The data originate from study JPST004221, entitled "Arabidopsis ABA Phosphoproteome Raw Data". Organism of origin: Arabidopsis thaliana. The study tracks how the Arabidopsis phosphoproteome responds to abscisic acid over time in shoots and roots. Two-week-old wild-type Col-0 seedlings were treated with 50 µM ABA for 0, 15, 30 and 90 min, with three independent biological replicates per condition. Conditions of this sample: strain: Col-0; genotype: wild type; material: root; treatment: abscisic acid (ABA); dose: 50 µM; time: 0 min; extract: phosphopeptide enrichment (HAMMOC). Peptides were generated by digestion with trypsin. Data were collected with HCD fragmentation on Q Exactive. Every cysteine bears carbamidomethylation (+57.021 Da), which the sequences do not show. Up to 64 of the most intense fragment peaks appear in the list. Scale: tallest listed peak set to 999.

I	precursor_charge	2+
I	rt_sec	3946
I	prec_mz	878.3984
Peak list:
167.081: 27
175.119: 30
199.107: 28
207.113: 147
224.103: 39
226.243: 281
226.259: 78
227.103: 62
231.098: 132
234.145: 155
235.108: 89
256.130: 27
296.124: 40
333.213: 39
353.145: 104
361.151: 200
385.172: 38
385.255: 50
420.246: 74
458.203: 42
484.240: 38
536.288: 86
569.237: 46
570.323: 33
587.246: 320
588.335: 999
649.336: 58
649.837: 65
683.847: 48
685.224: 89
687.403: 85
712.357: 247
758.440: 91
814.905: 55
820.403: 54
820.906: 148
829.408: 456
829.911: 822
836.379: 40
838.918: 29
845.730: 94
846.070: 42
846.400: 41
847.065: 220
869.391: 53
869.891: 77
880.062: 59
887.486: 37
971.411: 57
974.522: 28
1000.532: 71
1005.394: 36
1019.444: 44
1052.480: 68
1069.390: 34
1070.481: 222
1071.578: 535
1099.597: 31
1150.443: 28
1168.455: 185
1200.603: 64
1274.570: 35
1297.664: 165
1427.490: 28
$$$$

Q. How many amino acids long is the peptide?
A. 17 residues long.

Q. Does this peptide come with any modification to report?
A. Yes, phosphorylation on S4.

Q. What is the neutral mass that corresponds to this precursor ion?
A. Computed: 1754.782 Da. Method: (m/z − 1.00728) × 2.

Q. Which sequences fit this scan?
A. SFGS[Phospho]PEPSEAVPASVSK, probability 99%

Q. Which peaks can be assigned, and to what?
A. 234.15 y2 | 333.21 y3 | 420.25 y4 | 588.34 y6 | 687.40 y7 | 758.44 y8 | 887.49 y9 | 974.52 y10 | 1071.58 y11 | 536.29 y11^2 | 1200.60 y12 | 1297.66 y13 | 649.34 y13^2 | 235.11 b2 | 685.22 b6 | 1069.39 b10 | 1168.46 b11 | 570.32 y6-H2O | 683.85 y14-H3PO4^2 | 712.36 y15-H3PO4^2 | 361.15 b4-H3PO4 | 458.20 b5-H3PO4 | 587.25 b6-H3PO4 | 971.41 b10-H3PO4 | 1070.48 b11-H3PO4 | 1150.44 b11-H2O | 207.11 a2 | 829.41 prec-H3PO4^2 | 869.39 prec-H2O^2 | 869.89 prec-NH3^2 | 199.11 internal PE-CO | 227.10 internal PE | 256.13 internal PAS | 385.17 internal PSEA | 484.24 internal PSEAV | 649.84 y13^2 isotope | 829.91 prec-H3PO4^2 isotope

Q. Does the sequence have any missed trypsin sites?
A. Missed cleavages: none.

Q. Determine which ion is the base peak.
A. For m/z 588.335, the assignment is y6: the last 6 residues (PASVSK), charge 1+.